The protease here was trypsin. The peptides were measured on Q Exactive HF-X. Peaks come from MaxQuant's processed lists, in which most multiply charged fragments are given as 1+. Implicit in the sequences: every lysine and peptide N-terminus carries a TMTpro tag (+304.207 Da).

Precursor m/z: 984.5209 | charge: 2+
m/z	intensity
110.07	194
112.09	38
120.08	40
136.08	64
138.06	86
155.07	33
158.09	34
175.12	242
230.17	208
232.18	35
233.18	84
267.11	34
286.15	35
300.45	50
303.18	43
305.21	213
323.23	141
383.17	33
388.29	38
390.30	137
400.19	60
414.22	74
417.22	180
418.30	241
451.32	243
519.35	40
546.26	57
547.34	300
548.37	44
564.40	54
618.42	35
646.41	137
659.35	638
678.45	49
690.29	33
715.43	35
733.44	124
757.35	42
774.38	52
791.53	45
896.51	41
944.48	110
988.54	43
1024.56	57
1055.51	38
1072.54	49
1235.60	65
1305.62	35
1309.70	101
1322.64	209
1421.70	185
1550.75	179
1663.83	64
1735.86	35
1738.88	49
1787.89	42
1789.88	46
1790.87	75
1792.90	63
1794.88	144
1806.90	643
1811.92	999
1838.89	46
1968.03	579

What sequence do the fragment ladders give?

A neutral mass of 1967.027 Da follows from the precursor at m/z 984.5209 with charge 2+.

y series, read from the C-terminus, beginning at water plus a proton (19.018):
y1 175.12: +156.10 = R
y2 303.18: +128.06 = Q
y3 417.22: +114.04 = N
y4 546.26: +129.04 = E
y5 659.35: +113.09 = L/I
y6 774.38: +115.03 = D
y8 944.48: +170.10 = possibly A + V, or G + L/I
y9 1072.54: +128.06 = Q
y10 1235.60: +163.06 = Y
y11 1322.64: +87.04 = S
y12 1421.70: +99.06 = V
y13 1550.75: +129.05 = E
MH+ exceeds the last y ion by 417.28, corresponding to L/I with the terminal +304.21

Reading the b ions from the N-terminus, with a proton (1.007) as the start:
b1 418.30: +417.29 = L/I with the terminal +304.21
b2 547.34: +129.04 = E
b3 646.41: +99.07 = V
b4 733.44: +87.03 = S
b5 896.51: +163.07 = Y
b6 1024.56: +128.05 = Q
b? 1309.70: +285.14 = possibly E + R, or V + W

Together the steps give LEVSYQ<gap 170.10>DLENQR, with each open stretch written as its mass. Each L may be isoleucine.

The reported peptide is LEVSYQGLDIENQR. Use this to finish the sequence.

GL accounts for the 170.10 gap (calc. 170.106).
Total: 1967.028 Da calculated, 1967.027 Da from the precursor.

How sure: 99%
Peak labels:
* 659.35 = y5
* 1968.03 = precursor
* 547.34 = b2
* 175.12 = y1
* 418.30 = b1
* 305.21 = intact tag
* 1322.64 = y11
* 1421.70 = y12
* 417.22 = y3
* 1550.75 = y13
* 646.41 = b3
* 390.30 = a1
* 733.44 = b4
* 944.48 = y8
* 1309.70 = b9
* 1235.60 = y10
* 136.08 = imm(Y)
* 400.19 = y3-NH3
* 1024.56 = b6
* 546.26 = y4
* 774.38 = y6
* 1072.54 = y9
* 303.18 = y2
* 757.35 = y6-NH3
* 896.51 = b5
* 519.35 = a2
* 112.09 = imm(R-NH3)
* 1055.51 = y9-NH3
* 715.43 = b4-H2O
* 286.15 = y2-NH3
* 1305.62 = y11-NH3
* 618.42 = a3
* 158.09 = y1-NH3